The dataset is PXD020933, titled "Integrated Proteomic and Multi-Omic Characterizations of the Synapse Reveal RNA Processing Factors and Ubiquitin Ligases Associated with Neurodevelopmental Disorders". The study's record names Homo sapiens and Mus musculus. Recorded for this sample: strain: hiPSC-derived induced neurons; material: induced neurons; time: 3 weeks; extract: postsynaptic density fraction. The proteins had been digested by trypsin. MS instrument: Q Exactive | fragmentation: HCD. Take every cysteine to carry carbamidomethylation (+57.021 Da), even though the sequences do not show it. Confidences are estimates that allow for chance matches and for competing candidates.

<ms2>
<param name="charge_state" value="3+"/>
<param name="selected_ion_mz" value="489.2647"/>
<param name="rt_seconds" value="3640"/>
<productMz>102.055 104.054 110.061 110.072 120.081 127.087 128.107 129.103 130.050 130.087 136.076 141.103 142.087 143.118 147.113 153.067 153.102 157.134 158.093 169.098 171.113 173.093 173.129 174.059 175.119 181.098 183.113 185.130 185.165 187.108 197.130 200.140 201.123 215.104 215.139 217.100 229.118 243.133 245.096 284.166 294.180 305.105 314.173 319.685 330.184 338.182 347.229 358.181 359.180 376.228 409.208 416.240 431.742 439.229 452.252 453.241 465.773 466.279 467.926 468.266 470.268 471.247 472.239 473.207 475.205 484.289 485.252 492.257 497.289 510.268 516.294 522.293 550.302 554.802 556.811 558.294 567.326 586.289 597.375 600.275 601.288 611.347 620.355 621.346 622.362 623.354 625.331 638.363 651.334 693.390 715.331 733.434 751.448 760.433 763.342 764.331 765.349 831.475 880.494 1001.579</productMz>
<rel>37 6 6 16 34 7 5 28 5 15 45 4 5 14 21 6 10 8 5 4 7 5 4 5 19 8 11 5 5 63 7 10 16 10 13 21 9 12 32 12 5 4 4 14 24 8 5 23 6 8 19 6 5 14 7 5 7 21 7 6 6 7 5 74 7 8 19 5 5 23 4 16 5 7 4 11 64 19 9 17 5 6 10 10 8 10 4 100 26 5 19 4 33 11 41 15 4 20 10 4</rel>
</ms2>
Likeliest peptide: [Delta:H(2)C(2)]-M[Oxidation]ALDIEIATYRK
How sure: very likely, 90%
Mods: an acetaldehyde adduct on the N-terminus and oxidation on M1
Intensity explained: 60%
Bond coverage: 10 of 11
Annotated peaks: imm. E 102.055 | imm. M 104.054 | y1-H2O 129.103 | y1-NH3 130.087 | imm. Y 136.076 | y1 147.113 | int(AL-CO) 157.134 | int(AT) 173.093 | b1 174.059 | b2-CH4SO 181.098 | int(AL) 185.130 | int(LD-CO) 201.123 | int(IE-CO) 215.139 | a2 217.100 | int(LD) 229.118 | int(IE) 243.133 | b2 245.096 | y4++ 284.166 | b3-CH4SO 294.180 | int(EIA) 314.173 | y5++ 319.685 | a3 330.184 | b3 358.181 | y6++ 376.228 | b4-CH4SO 409.208 | y7-H2O++ 431.742 | y3 466.279 | int(LDIE) 471.247 | b4 473.207 | int(ATYR) 492.257 | y8++ 497.289 | b5-CH4SO 522.293 | y4-NH3 550.302 | y9++ 554.802 | a5 558.294 | y4 567.326 | b5 586.289 | y10++ 611.347 | y5-H2O 620.355 | y5 638.363 | b11-H2O++ 651.334 | b6 715.331 | y6-H2O 733.434 | y6 751.448 | y7 880.494